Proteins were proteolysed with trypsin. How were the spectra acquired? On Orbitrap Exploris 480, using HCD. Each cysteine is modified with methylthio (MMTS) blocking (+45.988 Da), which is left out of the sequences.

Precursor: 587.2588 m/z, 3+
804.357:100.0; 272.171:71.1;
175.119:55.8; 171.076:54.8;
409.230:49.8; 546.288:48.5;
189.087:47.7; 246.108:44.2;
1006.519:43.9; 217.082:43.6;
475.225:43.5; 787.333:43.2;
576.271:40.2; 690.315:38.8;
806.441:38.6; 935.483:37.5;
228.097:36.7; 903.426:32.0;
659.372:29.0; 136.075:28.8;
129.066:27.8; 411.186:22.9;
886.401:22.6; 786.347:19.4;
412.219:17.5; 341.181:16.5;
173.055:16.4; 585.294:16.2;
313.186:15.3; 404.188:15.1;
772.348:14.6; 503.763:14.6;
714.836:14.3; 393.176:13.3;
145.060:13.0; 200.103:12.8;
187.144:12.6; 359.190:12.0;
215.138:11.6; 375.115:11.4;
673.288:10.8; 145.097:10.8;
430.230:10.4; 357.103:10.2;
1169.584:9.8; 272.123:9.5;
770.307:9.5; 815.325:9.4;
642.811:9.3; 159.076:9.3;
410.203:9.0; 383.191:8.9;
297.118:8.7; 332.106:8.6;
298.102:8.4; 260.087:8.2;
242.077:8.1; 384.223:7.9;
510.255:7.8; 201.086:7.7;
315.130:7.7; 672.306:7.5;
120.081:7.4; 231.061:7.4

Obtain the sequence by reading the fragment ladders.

The precursor, m/z 587.2588 with charge state 3+, has neutral mass 1758.755 Da.

y series, C-terminal residue first, counted from water plus a proton (19.018):
y1 175.119: +156.101 = R
y2 272.171: +97.052 = P
y3 409.230: +137.059 = H
y4 546.288: +137.058 = H
y5 659.372: +113.084 = L/I
y6 806.441: +147.069 = F
y7 935.483: +129.042 = E
y8 1006.519: +71.036 = A
y9 1169.584: +163.065 = Y
What remains between the final y ion and the whole peptide (MH+)? 590.18 = an open gap

b series, reading in from the N-terminus, initial value a proton (1.007):
b2 217.082: +216.075 = a mass that would fit D + T, or E + S
b3 332.106: +115.024 = D

Across the two ladders, b 332.106 to the complement of y 1169.584: 259.08 = a mass that would fit M + Q

That gives <gap 216.075>D<gap 259.08>YAEFLHHPR; these steps do not settle the rest. Mass does not tell L from I, so L stands for either.

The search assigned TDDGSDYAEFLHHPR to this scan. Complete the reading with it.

216.075 Da is TD, whose residues add up to 216.075.
259.08 Da is GSD, whose residues add up to 259.080.
Calculated mass 1758.760 Da; observed 1758.755 Da.

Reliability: 99%
Fragment annotation: 120.081: imm. F, 136.075: imm. Y, 145.060: int GS, 173.055: int DG, 175.119: y1, 189.087: a2, 201.086: int AE, 217.082: b2, 231.061: int DD, 242.077: int DGS-H2O, 260.087: int DGS, 272.171: y2, 332.106: b3, 375.115: int DDGS, 409.230: y3, 503.763: y8^2, 546.288: y4, 585.294: y9^2, 642.811: y10^2, 659.372: y5, 714.836: y12^2, 772.348: y13^2, 806.441: y6, 935.483: y7, 1006.519: y8, 1169.584: y9